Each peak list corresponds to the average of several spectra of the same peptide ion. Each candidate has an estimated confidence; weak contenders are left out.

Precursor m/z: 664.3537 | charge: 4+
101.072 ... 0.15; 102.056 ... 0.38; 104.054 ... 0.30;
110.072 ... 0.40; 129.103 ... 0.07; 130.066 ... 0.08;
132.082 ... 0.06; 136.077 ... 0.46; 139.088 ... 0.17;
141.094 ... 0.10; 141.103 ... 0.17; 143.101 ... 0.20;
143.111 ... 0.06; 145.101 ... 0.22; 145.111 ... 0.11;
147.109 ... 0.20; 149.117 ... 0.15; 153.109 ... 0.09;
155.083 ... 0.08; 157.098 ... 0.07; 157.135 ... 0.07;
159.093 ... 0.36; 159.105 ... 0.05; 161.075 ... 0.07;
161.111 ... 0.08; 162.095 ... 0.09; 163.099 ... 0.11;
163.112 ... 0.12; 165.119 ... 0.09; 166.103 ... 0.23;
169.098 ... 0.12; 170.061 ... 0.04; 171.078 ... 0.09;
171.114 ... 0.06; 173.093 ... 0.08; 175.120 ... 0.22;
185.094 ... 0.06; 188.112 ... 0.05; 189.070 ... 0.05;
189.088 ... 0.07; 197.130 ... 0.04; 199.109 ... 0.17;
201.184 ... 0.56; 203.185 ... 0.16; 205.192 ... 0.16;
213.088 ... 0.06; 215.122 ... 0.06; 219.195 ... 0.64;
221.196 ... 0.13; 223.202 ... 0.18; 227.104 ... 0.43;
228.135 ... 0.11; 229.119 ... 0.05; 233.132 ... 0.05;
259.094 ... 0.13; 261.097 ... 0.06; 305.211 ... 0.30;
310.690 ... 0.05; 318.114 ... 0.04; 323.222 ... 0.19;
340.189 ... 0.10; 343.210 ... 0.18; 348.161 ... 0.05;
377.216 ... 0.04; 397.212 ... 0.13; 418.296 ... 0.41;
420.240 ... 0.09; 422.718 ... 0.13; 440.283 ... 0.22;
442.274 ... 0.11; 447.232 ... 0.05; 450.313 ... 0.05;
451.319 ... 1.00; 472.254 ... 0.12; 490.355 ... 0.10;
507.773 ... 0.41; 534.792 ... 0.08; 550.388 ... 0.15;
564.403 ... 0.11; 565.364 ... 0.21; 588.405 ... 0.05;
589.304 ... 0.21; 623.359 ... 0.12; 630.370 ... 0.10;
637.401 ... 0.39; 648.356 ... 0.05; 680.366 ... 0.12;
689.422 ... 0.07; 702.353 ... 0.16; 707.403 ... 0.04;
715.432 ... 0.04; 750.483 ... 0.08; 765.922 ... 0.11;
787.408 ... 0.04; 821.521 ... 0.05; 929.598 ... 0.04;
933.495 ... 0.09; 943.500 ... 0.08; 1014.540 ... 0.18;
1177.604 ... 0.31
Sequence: (itraq8)-HLEC(cam)VAYPELGMEAIWK(itraq8)
Probability: 0.99
PTMs: an iTRAQ 8-plex tag on the N-terminus, carbamidomethylation on C4 and an iTRAQ 8-plex tag on K17
Formula: C107[13C]14H188N28[15N]2O32S2
Matched intensity: 38%
From protein: Fumarate hydratase class I, anaerobic (fumB, P14407)
Organism: Escherichia coli
Annotation:
102.056 → imm E
104.054 → imm M
110.072 → imm H
136.077 → imm Y
159.093 → imm W
305.211 → intact tag
310.690 → y2-NH3++
318.114 → int. GME
340.189 → int. PEL
397.212 → int. PELG
422.718 → b4++
442.274 → b1
451.319 → y1
472.254 → b5++
507.773 → b6++
589.304 → b7++
637.401 → y2
702.353 → b9++
750.483 → y3
787.408 → b11++
821.521 → y4
943.500 → b5
1014.540 → b6
1177.604 → b7

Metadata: Sample source (organism): Escherichia coli. MS2 fragmentation method: HCD.